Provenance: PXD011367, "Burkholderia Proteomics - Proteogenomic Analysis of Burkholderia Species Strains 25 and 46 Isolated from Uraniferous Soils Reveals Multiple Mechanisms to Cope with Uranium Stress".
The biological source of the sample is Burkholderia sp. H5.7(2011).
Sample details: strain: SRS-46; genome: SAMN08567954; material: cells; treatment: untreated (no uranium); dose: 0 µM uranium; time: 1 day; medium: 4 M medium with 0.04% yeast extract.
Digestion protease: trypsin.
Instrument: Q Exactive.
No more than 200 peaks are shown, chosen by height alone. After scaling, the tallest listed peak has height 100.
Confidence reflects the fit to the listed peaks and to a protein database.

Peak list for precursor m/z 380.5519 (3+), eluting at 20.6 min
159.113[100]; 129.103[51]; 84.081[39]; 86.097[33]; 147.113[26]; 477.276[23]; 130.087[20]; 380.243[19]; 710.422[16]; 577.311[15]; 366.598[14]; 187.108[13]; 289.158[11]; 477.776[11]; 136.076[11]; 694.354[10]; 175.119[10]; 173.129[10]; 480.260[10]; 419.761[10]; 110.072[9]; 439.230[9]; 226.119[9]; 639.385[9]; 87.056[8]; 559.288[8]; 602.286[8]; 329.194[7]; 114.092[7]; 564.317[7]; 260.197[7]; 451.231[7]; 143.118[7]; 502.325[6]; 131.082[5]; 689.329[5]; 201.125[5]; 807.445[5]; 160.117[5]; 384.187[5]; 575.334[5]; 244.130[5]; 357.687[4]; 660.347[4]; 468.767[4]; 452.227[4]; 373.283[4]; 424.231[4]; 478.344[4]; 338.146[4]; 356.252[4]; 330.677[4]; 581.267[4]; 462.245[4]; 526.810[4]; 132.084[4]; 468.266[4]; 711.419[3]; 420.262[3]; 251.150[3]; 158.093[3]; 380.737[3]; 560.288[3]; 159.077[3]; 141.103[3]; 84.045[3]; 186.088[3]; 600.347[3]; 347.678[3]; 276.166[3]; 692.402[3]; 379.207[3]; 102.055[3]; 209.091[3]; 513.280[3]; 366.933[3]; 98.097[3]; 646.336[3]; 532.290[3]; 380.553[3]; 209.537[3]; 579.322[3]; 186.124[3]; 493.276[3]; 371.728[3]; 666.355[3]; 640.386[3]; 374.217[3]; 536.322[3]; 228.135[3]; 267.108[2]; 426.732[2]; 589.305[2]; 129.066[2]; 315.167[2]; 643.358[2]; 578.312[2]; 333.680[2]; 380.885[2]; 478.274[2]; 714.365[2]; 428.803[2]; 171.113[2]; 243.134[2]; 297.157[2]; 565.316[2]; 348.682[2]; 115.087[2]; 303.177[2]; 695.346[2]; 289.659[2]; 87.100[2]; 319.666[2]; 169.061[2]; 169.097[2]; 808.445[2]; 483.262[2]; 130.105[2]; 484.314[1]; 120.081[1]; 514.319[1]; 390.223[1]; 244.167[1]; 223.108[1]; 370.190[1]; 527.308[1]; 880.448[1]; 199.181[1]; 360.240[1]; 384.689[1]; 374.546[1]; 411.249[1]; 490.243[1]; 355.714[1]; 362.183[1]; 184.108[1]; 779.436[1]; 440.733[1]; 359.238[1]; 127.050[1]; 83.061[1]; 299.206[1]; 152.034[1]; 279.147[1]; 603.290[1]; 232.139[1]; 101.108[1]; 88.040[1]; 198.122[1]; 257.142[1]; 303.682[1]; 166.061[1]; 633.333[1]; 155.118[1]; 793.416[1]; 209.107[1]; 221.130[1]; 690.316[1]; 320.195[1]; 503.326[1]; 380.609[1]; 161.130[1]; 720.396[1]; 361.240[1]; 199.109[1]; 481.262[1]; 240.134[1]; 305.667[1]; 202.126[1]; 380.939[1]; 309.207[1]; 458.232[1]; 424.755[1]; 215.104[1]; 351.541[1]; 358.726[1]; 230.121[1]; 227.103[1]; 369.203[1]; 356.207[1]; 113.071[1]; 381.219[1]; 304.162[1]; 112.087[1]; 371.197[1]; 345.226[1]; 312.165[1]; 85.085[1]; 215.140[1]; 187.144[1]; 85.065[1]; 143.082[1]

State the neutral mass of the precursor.
1138.634 Da, where the mass equals 3 times (m/z − 1.00728).

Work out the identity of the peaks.
y1 147.113; y2 260.197; y3 373.283; y3^2+ 187.144; y4 502.325; y5 639.385; y5^2+ 320.195; y6 710.422; y6^2+ 355.714; y7^2+ 419.761; y8^2+ 477.276; y9^2+ 526.810; y9^3+ 351.541; b2 187.108; b6^2+ 319.666; b7^2+ 384.187; b8 880.448; b8^2+ 440.733; y1-18 129.103; y1-17 130.087; y3-17 356.252; y4-18 484.314; y7-17^2+ 411.249; y8-18^2+ 468.266; y8-17^2+ 468.767; b2-18 169.097; b5-18 483.262; a2 159.113; precursor-18^3+ 374.546; precursor^3+ 380.553; VD internal 215.104; EL-28 internal 215.140; EL internal 243.134; DK internal 244.130; HE internal 267.108; DKA internal 315.167; AHE internal 338.146; AHEL internal 451.231; DKAH internal 452.227; HELI internal 493.276; imm(E-18) 84.045; imm(K-17) 84.081; imm(L/I) 86.097; imm(D) 88.040; imm(K) 101.108; imm(E) 102.055; imm(H) 110.072; imm(K-17) isotope 85.085; imm(L/I) isotope 87.100; y1-18 isotope 130.105; a2 isotope 160.117; precursor^3+ isotope 380.885; precursor^3+ 2nd isotope 381.219; b7^2+ isotope 384.689; y7^2+ isotope 420.262; y8^2+ isotope 477.776; y8^2+ 2nd isotope 478.274; y4 isotope 503.326; y9^2+ isotope 527.308; y5 isotope 640.386; y6 isotope 711.419

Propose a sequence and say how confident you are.
SVDKAHELIK
Match confidence: 0.99